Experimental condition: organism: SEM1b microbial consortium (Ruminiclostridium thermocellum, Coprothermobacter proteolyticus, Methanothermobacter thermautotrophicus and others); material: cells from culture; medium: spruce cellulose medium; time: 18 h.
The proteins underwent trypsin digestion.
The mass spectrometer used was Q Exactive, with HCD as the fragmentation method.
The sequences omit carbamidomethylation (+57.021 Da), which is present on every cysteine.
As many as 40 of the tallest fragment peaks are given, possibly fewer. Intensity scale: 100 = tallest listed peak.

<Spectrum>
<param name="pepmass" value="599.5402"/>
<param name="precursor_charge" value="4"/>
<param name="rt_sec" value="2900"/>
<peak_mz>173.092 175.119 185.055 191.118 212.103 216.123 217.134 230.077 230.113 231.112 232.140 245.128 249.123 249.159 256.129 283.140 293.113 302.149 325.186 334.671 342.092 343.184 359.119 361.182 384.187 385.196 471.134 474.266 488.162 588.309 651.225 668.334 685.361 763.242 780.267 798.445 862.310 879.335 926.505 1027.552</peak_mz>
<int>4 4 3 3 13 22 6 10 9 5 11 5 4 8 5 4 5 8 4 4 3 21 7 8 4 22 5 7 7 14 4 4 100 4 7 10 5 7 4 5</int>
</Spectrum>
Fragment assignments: 175.119 -> y1 +R, 232.140 -> y2 +G, 361.182 -> y3 +E, 474.266 -> y4 +I, 588.309 -> y5 +N, 685.361 -> y6 +P, 343.184 -> y6(2+), 798.445 -> y7 +I, 926.505 -> y8 +Q, 1027.552 -> y9 +T, 230.077 -> b2 +DN, 359.119 -> b3 +E, 488.162 -> b4 +E, 651.225 -> b5 +Y, 780.267 -> b6 +E, 879.335 -> b7 +V, 668.334 -> y6-17, 334.671 -> y6-17(2+), 342.092 -> b3-17, 471.134 -> b4-17, 763.242 -> b6-17, 862.310 -> b7-17, 173.092 -> int. TA, 212.103 -> int. PN, 230.113 -> int. TQ, 231.112 -> int. FT-18, 249.123 -> int. FT, 293.113 -> int. EY, 325.186 -> int. IPN
Candidates, best first:
1. DNEEYEVVAFTATQIPNIEGR: very high
Formula: C104H159N27O38 | Monoisotopic mass: 2394.1339 Da | Error: -0.9 ppm | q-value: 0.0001 | Protein match: CobW/HypB/UreG nucleotide-binding domain-containing protein (COPRO5265_1089, B5Y9F3) | Neutral mass: 2394.132 Da | Order not shown by the fragments: D1-N2, V8-A12